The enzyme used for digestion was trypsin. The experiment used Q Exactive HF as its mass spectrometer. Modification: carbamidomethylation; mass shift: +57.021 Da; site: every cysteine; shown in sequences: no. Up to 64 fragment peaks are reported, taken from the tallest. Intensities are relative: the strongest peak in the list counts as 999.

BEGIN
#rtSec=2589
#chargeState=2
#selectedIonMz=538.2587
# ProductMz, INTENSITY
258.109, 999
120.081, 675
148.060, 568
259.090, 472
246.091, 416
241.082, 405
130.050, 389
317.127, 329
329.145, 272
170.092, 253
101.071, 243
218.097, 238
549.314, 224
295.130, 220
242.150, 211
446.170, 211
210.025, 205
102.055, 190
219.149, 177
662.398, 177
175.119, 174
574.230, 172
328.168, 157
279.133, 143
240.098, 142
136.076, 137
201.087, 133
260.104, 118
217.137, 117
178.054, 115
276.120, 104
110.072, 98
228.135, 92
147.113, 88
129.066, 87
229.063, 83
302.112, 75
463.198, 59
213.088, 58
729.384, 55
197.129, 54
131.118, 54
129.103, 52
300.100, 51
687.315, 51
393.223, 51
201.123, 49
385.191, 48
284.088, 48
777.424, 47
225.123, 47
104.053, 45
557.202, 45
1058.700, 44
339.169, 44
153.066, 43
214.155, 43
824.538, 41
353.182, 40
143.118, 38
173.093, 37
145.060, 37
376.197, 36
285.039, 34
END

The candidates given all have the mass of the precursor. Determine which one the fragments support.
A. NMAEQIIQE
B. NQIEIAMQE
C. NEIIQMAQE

A, which is NMAEQIIQE. Matches among the b and y ions: 7 for A, 2 for B and 2 for C.

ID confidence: confident, 99%
Peak assignments:
Q immonium 101.07
E immonium 102.06
M immonium 104.05
y1-H2O 130.05
y1 148.06
internal AE-CO 173.09
internal AE 201.09
internal QI-CO 214.16
a2 218.10
b2-NH3 229.06
internal QI 242.15
b2 246.09
y2-H2O 258.11
y2-NH3 259.09
y2 276.12
b3-NH3 300.10
b3 317.13
internal AEQ 329.15
b4 446.17
b5-NH3 557.20
b5 574.23
b6 687.32